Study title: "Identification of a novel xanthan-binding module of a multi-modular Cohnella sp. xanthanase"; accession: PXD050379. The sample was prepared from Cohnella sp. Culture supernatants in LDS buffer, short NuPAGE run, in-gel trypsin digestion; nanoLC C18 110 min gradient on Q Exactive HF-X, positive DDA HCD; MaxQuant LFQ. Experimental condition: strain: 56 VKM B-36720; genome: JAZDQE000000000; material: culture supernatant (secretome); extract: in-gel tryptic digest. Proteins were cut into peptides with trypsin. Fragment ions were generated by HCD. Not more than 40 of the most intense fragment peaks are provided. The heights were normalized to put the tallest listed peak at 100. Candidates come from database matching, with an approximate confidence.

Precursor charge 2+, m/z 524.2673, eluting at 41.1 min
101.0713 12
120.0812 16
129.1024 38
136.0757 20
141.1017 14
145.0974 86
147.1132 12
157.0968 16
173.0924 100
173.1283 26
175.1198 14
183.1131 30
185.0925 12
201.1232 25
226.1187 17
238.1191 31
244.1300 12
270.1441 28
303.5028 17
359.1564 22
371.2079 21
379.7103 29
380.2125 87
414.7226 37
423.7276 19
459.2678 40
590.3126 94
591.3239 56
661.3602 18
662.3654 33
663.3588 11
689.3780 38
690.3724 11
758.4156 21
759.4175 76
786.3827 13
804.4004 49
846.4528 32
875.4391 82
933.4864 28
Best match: TAADVMGNLR
Assignment confidence: almost certain
Mods: none
Calculated monoisotopic mass: 1046.5179 Da
Error: +2.1 ppm
Cleavages seen: 6 of 9
Observed mass: 1046.520 Da
Order not fixed by the main ion series: T1-A2, G7-L9
What each peak is:
  173.0924 b(2)
  590.3126 y(5)
  145.0974 a(2)
  875.4391 y(8)
  804.4004 y(7)
  459.2678 y(4)
  689.3780 y(6)
  359.1564 b(4)
  226.1187 b(3)-H2O
  175.1198 y(1)
  244.1300 b(3)